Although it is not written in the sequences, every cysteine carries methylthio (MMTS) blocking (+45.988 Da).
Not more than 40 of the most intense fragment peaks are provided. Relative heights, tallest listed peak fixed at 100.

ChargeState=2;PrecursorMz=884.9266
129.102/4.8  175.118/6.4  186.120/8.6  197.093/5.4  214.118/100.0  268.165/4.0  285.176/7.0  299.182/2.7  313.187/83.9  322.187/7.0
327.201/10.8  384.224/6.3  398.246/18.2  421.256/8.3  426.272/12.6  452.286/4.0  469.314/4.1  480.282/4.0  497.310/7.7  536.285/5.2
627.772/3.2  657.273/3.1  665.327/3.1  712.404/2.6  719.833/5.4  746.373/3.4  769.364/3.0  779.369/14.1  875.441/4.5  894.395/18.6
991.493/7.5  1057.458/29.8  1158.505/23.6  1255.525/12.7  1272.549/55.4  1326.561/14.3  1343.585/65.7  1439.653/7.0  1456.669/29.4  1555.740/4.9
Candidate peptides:
#1 VNVLANTYDNEDVFR (prob. 99%)
PTMs: none; Chemical formula: C77H117N21O27; Error: -2.3 ppm; Share of listed intensity explained: 88%; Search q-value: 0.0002; Organism: Heligmosomoides polygyrus; Precursor neutral mass: 1767.839 Da; Cleavage: one end was not made by the enzyme
Interpreted peaks: 175.118 (y1) | 197.093 (b2-NH3) | 214.118 (b2) | 313.187 (b3) | 322.187 (y2) | 327.201 (internal-NVL) | 421.256 (y3) | 426.272 (b4) | 469.314 (a5) | 480.282 (b5-NH3) | 497.310 (b5) | 536.285 (y4) | 627.772 (y10-H2O++) | 665.327 (y5) | 712.404 (b7) | 719.833 (y12-H2O++) | 769.364 (y13-H2O++) | 779.369 (y6) | 894.395 (y7) | 1057.458 (y8) | 1158.505 (y9) | 1255.525 (y10-NH3) | 1272.549 (y10) | 1326.561 (y11-NH3) | 1343.585 (y11) | 1439.653 (y12-NH3) | 1456.669 (y12) | 1555.740 (y13)

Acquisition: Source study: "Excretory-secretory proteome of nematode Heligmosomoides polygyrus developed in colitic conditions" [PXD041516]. The specimen is from Heligmosomoides polygyrus bakeri. Experimental condition: material: excretory-secretory products; time: L4 stage (6 days post infection). Protease used: trypsin. Instrument = LTQ Orbitrap Elite.